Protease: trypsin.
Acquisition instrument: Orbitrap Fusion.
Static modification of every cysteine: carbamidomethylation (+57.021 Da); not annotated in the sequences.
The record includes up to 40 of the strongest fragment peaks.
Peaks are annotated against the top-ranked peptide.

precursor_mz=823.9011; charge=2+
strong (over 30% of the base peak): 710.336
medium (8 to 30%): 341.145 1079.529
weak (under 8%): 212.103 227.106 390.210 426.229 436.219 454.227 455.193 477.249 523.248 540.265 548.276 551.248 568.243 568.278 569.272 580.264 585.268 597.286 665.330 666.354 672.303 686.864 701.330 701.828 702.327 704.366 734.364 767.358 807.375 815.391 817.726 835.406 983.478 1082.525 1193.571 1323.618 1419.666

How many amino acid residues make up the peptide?
The peptide is 14 residues long.

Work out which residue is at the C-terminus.
Lysine, i.e. K.

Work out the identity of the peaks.
y3 at 390.210; y4 at 477.249; y5 at 548.276; y6 at 734.364; y7 at 835.406; y9 at 1079.529; y9(2+) at 540.265; y10 at 1193.571; y10(2+) at 597.286; y12 at 1419.666; y12(2+) at 710.336; y13(2+) at 767.358; b4 at 454.227; b5 at 568.278; b6 at 665.330; y12-18(2+) at 701.330; y12-17(2+) at 701.828; b4-18 at 436.219; b5-17 at 551.248; prec-17(2+) at 815.391; NP internal at 212.103; NPE internal at 341.145; PENPF internal at 585.268; y12-17(2+) M+1 at 702.327

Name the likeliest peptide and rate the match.
1. LNPENPFTWASGWK | 0.99

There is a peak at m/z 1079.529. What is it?
The signal at m/z 1079.529 corresponds to y9, namely the last 9 residues (PFTWASGWK), charge 1+.